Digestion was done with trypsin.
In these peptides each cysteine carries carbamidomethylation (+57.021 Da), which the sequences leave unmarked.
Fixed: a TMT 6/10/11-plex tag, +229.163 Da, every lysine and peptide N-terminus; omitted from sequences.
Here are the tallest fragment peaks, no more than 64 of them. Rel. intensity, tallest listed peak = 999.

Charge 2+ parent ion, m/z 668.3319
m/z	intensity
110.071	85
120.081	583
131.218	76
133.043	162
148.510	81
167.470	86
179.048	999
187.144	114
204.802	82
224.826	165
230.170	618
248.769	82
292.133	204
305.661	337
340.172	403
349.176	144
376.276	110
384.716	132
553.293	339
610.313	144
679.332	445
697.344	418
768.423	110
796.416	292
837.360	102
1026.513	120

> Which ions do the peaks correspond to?
179.048: y(1); 292.133: y(2); 553.293: b(3); 610.313: b(4); 697.344: b(5); 349.176: b(5)++; 796.416: b(6); 679.332: b(5)-H2O; 340.172: b(5)-H2O++; 1026.513: b(8)-H2O; 768.423: a(6); 110.071: imm H; 120.081: imm F; 133.043: imm C(cam); 230.170: tag ion

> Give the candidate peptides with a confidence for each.
AHDGSVFTLC
P(correct): 99%